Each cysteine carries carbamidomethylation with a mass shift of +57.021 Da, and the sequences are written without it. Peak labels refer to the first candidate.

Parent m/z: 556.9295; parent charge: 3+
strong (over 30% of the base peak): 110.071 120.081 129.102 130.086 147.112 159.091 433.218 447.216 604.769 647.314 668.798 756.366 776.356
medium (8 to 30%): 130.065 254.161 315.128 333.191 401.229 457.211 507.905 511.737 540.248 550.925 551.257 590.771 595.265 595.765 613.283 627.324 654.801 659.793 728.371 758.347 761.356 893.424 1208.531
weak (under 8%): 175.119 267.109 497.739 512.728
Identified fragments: 147.112 -> y1 +K, 333.191 -> y2 +W, 647.314 -> y5 +GEQ, 776.356 -> y6 +E, 457.211 -> y7²⁺ +H, 761.356 -> y12²⁺, 507.905 -> y12³⁺, 401.229 -> b3 +FPR, 627.324 -> b5 +PE, 756.366 -> b6 +E, 893.424 -> b7 +H, 447.216 -> b7²⁺, 511.737 -> b8²⁺ +E, 540.248 -> b9²⁺ +G, 1208.531 -> b10 +E, 604.769 -> b10²⁺, 668.798 -> b11²⁺ +Q, 129.102 -> y1-H2O, 130.086 -> y1-NH3, 758.347 -> y6-H2O, 512.728 -> y8-H2O²⁺, 595.765 -> b10-H2O²⁺, 659.793 -> b11-H2O²⁺, 728.371 -> a6, 550.925 -> precursor-H2O³⁺, 551.257 -> precursor-NH3³⁺, 254.161 -> int(PR), 267.109 -> int(EH), 315.128 -> int(GEQ), 110.071 -> imm. H, 120.081 -> imm. F, 159.091 -> imm. W
ID: FPRPEEHEGEQWK - secure
Molecular formula: C75H105N21O23
Bonds covered: 10 of 12
Source protein: Cupin type-1 domain-containing protein (GLYMA_10G246500, A0A0R0HYM3)
Location: 112-124
Organism: Glycine max
Measured neutral mass: 1667.767 Da
Order taken from the database: P2-R3, P4-E5

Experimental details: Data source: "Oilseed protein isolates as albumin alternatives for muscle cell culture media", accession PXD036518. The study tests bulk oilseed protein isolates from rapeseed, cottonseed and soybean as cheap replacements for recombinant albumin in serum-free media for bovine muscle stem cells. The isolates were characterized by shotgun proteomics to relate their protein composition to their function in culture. Conditions of this sample: organism: Glycine max; material: soybean protein isolate; extract: alkaline extraction, acid precipitation, soluble at pH 7.2, ultrafiltration 3 kDa. Digestion enzyme: trypsin. The fragmentation method was HCD, and the measurements were made on Orbitrap Exploris 480.